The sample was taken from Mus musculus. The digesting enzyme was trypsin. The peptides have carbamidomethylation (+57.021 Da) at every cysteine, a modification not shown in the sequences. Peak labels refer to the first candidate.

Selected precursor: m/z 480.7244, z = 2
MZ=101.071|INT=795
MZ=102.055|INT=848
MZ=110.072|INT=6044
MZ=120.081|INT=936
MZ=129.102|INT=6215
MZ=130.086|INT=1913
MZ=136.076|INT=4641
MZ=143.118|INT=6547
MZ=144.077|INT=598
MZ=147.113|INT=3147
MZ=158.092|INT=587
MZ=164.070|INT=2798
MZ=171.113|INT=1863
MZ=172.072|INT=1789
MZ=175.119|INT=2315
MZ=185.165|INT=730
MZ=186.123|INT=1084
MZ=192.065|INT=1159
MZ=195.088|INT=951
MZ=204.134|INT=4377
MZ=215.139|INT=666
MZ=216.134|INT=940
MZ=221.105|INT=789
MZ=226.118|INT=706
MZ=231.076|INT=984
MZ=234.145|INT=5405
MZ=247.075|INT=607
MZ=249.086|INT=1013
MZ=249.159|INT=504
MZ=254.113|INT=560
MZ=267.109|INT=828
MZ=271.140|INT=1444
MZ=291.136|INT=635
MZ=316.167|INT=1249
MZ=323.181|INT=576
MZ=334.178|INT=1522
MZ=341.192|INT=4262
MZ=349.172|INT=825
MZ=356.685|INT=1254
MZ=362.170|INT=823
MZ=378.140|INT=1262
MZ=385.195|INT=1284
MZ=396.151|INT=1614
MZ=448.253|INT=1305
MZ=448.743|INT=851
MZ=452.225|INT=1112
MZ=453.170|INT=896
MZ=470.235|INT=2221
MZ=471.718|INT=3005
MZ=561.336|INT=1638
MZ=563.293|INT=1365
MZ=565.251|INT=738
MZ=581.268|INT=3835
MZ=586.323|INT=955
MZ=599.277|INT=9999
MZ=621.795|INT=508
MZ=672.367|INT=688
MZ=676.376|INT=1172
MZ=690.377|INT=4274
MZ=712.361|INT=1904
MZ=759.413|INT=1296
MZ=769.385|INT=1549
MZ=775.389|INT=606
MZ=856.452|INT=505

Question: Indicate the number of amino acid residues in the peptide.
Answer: 8 residues in total.

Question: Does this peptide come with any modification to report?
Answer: Yes. To report: formylation on the N-terminus.

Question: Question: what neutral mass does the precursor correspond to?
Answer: It is 959.434 Da, since (m/z − 1.00728) × 2 gives that value.

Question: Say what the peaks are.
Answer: 102.055 -> immonium E, 110.072 -> immonium H, 129.102 -> y(1)-H2O, 130.086 -> y(1)-NH3, 136.076 -> immonium Y, 143.118 -> int(GI-CO), 147.113 -> y(1), 164.070 -> a(1), 171.113 -> int(GI), 186.123 -> y(2)-H2O, 192.065 -> b(1), 195.088 -> int(HG), 204.134 -> y(2), 231.076 -> b(2)-H2O, 249.086 -> b(2), 267.109 -> int(EH), 291.136 -> y(5)-H2O²⁺, 323.181 -> y(3)-H2O, 334.178 -> a(3), 341.192 -> y(3), 356.685 -> y(6)²⁺, 362.170 -> b(3), 378.140 -> int(EEH-H2O), 385.195 -> y(7)²⁺, 396.151 -> int(EEH), 452.225 -> y(4)-H2O, 453.170 -> int(EEHG), 470.235 -> y(4), 471.718 -> prec-H2O²⁺, 581.268 -> y(5)-H2O, 599.277 -> y(5), 712.361 -> y(6), 769.385 -> y(7)

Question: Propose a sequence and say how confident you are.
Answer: [Formyl]-YGIEEHGK (fairly high)

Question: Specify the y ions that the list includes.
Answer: y1, y2, y3, y4, y5, y6 and y7.